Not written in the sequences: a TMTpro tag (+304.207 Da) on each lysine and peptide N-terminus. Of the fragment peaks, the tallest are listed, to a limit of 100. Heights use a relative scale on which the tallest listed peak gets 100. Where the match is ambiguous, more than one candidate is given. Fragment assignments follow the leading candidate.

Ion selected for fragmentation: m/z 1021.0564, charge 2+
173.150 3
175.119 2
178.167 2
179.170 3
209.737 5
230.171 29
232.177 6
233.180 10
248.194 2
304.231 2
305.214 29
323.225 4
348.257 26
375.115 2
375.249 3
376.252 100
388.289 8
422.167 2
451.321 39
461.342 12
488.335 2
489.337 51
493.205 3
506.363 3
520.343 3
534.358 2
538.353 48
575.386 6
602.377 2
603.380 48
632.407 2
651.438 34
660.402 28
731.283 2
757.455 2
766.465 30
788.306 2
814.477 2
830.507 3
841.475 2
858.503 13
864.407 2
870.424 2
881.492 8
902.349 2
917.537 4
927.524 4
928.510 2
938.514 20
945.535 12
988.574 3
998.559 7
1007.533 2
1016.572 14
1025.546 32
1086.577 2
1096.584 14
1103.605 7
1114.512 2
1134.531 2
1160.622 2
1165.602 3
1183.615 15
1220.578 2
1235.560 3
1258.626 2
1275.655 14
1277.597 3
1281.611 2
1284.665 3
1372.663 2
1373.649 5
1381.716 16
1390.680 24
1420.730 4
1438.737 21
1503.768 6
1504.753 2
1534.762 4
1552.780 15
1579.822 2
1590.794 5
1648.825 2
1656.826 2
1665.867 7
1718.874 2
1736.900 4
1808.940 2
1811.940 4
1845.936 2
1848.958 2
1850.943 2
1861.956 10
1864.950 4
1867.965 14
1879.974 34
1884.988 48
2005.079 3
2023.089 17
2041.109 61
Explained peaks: b1 at 376.252; precursor at 2041.109; b2 at 489.337; y2 at 538.353; b3 at 603.380; y1 at 451.321; y3 at 651.438; y7 at 1025.546; y4 at 766.465; tag ion at 305.214; b4 at 660.402; a1 at 348.257; b12 at 1390.680; y12 at 1438.737; y6 at 938.514; y11 at 1381.716; y13 at 1552.780; y9 at 1183.615; b8 at 1016.572; y8 at 1096.584; b11 at 1275.655; b6 at 858.503; a2 at 461.342; b7 at 945.535; y5 at 881.492; b8-H2O at 998.559; b9 at 1103.605; y14 at 1665.867; b13 at 1503.768; a3 at 575.386; b14 at 1590.794; b12-NH3 at 1373.649; a7 at 917.537; y13-H2O at 1534.762; b7-H2O at 927.524; y12-H2O at 1420.730; a6 at 830.507; a8 at 988.574; y10 at 1284.665; y2-H2O at 520.343; y9-H2O at 1165.602; y7-H2O at 1007.533; b10 at 1160.622; b11-NH3 at 1258.626; a4 at 632.407; b7-NH3 at 928.510; b5 at 757.455; internal-SGDD at 375.115; b12-H2O at 1372.663; y14-NH3 at 1648.825; b9-NH3 at 1086.577; b6-NH3 at 841.475
Assignment: AINGPTSASGDDISK
Assignment confidence: very strong
Mods: only the fixed ones | Chemical formula: C74[13C]14H147N19[15N]4O31 | Bonds covered: 14 of 14 | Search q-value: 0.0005 | Source protein: RNA-binding protein FXR1 (FXR1, P51114) | Organism: Homo sapiens

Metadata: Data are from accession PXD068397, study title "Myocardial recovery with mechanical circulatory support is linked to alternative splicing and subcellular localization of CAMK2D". Sample from Homo sapiens. The proteins had been digested by trypsin. Instrument of acquisition: Q Exactive HF-X. Fragments with a clear isotope pattern were recalculated as singly charged ions.